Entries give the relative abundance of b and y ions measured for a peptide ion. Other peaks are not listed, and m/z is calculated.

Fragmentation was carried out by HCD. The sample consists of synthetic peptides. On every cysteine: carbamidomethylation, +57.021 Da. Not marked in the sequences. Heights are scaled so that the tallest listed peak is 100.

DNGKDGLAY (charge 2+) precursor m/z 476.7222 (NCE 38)
182.081 100 y1
230.077 7 b2
253.118 16 y2
287.099 4 b3
415.194 1 b4
530.221 4 b5
587.242 6 b6
700.326 3 b7
723.367 4 y7

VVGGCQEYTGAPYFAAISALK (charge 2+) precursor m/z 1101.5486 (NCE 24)
147.113 14 y1
260.197 19 y2
331.234 13 y3
418.266 100 y4
531.350 32 y5
602.387 40 y6
673.424 29 y7
820.493 21 y8
1080.609 75 y10
1122.488 26 b11
1600.710 22 b15
1671.747 19 b16
1784.831 18 b17

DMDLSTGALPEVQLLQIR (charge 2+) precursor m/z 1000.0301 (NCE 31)
175.119 22 y1
247.075 9 b2
288.203 6 y2
362.102 37 b3
416.262 7 y3
475.186 5 b4
529.346 4 y4
642.430 4 y5
770.488 9 y6
869.557 6 y7
1095.652 100 y9
1208.736 18 y10
1279.773 6 y11
1336.795 14 y12
1437.842 9 y13
1524.874 7 y14

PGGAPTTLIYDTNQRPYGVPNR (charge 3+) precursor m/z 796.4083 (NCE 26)
155.081 4 b2
175.119 1 y1
212.103 12 b3
283.140 41 b4
380.193 3 b5
386.215 2 y3
479.764 1 y8++
481.241 2 b6
543.794 1 y9++
582.288 2 b7
600.815 1 y10++
651.339 13 y11++
695.372 2 b8
708.853 3 y12++
790.384 18 y13++
793.402 1 b15++
802.421 3 y7
808.456 2 b9
846.926 15 y14++
903.468 10 y15++
953.992 9 y16++
971.520 1 b10
1001.505 1 b19++
1004.516 8 y17++
1053.042 100 y18++
1086.547 2 b11
1088.561 3 y19++
1107.053 1 b21++
1117.072 9 y20++
1145.582 16 y21++
1301.671 1 y11

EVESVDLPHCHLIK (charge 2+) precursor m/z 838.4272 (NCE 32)
147.113 10 y1
229.118 27 b2
260.197 11 y2
358.161 14 b3
373.281 6 y3
445.193 9 b4
452.745 11 y7++
509.287 5 y8++
510.340 13 y4
544.261 3 b5
566.800 5 y9++
616.334 4 y10++
652.290 5 b11++
659.288 7 b6
659.850 10 y11++
670.370 18 y5
708.832 4 b12++
724.372 10 y12++
765.375 1 b13++
773.906 1 y13++
807.429 15 y6
904.482 100 y7
1006.484 2 b9
1017.566 29 y8
1132.593 43 y9
1166.515 2 b10
1231.662 11 y10
1303.574 3 b11
1318.694 18 y11
1416.658 4 b12
1447.736 13 y12
1529.742 1 b13